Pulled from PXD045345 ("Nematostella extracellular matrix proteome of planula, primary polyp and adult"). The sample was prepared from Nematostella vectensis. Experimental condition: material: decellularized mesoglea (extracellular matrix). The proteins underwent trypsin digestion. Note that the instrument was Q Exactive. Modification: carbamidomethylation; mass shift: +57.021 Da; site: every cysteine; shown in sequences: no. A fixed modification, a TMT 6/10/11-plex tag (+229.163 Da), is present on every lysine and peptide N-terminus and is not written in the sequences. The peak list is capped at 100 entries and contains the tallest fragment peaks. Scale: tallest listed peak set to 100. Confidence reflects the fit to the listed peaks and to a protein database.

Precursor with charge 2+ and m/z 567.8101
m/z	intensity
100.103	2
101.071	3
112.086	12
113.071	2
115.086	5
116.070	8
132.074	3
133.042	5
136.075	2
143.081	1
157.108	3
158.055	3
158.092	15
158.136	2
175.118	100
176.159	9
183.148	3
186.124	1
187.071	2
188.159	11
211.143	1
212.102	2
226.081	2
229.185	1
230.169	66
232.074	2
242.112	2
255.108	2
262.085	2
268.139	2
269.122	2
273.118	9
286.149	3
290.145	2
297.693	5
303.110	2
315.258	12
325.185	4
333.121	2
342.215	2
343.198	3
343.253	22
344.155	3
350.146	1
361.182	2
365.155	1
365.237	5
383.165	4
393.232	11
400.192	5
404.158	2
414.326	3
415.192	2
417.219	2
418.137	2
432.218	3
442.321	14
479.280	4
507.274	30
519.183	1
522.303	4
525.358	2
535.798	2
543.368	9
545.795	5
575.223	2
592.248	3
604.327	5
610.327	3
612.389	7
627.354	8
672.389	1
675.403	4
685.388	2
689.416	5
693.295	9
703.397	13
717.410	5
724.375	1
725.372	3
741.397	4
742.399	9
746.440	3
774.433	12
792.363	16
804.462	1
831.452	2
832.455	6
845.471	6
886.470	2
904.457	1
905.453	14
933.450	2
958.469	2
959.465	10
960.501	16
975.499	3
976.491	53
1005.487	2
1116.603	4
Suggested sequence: LVTCAADR (confident)
PTMs: only the fixed ones | Elemental formula: C44[13C]4H84N13[15N]O15S | Calculated mass: 1133.6066 Da | Explained intensity: 54% | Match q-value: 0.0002 | Source protein: Actin-related protein 2/3 complex subunit (NEMVEDRAFT_v1g236117, A7SZA7) | Position in protein: 70-77 | Residues whose order the peaks leave open: none
Annotation:
175.118,y1+
230.169,whole tag
343.253,b1+
792.363,y7+
960.501,b7+
158.092,y1-NH3+
442.321,b2+
703.397,b4+
774.433,b5+
112.086,immonium R-NH3
315.258,a1+
273.118,y2-NH3+
693.295,y6+
543.368,b3+
845.471,b6+
133.042,immonium C(cam)
675.403,a4+
432.218,y4+
746.440,a5+
344.155,y3-NH3+
157.108,y1-H2O+
414.326,a2+
592.248,y5+
303.110,int. CAA
361.182,y3+
333.121,int. TCA
290.145,y2+
525.358,b3-H2O+
415.192,y4-NH3+
575.223,y5-NH3+
418.137,int. CAAD
685.388,b4-H2O+
404.158,int. TCAA